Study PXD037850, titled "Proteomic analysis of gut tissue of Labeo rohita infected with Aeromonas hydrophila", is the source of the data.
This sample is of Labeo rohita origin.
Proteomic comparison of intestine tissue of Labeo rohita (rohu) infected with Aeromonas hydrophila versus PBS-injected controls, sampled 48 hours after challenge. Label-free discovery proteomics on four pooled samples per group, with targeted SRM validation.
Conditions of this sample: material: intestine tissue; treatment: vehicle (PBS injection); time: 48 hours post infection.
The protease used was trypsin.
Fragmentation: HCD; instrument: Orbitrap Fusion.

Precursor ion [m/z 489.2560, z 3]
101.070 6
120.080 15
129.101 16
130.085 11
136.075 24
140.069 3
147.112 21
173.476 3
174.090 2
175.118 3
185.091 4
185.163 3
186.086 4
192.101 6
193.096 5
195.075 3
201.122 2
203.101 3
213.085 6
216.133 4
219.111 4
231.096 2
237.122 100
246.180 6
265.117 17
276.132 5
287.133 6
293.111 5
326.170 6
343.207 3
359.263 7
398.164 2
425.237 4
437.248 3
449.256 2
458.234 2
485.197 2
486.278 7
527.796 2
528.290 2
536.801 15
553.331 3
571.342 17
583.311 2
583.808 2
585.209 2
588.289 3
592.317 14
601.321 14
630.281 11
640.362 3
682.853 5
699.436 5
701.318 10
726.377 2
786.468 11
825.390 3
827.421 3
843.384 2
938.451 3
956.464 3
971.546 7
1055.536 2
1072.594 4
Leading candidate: TYETGQSKPDLVK (0.99)
Bond coverage: 10 of 12
From protein: Transferrin variant C (ROHU_005449, A0A498N853)
Protein's organism: Labeo rohita
Order taken from the database: G5-Q6, P9-D10
Marked peaks:
147.11,y1
246.18,y2
359.26,y3
571.34,y5
699.44,y6
786.47,y7
971.55,y9
486.28,y9^2
1072.59,y10
536.80,y10^2
601.32,y11^2
682.85,y12^2
265.12,b2
129.10,y1-H2O
130.09,y1-NH3
553.33,y5-H2O
449.26,y8-NH3^2
527.80,y10-H2O^2
528.29,y10-NH3^2
592.32,y11-H2O^2
237.12,a2
185.09,internal PD-CO
186.09,internal GQ
203.10,internal ET-CO
213.09,internal PD
216.13,internal SK
231.10,internal ET
287.13,internal TGQ
293.11,internal YE
326.17,internal PDL
425.24,internal PDLV
101.07,imm(Q)
136.08,imm(Y)